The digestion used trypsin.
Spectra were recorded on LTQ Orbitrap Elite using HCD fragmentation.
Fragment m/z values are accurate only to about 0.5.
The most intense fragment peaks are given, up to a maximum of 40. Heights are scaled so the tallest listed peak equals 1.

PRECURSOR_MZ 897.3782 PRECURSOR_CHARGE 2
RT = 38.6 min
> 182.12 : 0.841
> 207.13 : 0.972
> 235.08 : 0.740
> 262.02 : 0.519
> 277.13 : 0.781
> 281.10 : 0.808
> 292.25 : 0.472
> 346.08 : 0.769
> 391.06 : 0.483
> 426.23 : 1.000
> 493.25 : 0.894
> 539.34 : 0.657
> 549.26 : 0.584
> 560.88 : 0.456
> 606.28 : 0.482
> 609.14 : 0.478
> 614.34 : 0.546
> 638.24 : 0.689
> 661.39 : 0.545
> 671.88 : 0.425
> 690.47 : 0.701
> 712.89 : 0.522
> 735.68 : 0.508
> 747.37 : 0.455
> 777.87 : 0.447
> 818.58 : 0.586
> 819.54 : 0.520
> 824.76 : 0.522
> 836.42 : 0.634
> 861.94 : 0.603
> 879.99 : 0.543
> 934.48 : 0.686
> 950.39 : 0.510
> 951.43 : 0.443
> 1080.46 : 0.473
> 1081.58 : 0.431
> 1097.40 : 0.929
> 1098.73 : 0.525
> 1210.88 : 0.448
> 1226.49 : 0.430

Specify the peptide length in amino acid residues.
16 amino acid residues.

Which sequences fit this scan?
YAEGANTENFETDAVY
Probability correct: 99%

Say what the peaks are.
182.12,y_1
207.13,a_2
235.08,b_2
281.10,y_2
346.08,b_3-H2O
606.28,b_6
836.42,b_8
950.39,b_9
1097.40,b_10
1226.49,b_11

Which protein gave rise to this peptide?
Uncharacterized protein (Ccel_2529, B8I692, Ruminiclostridium cellulolyticum), residues 895 to 910.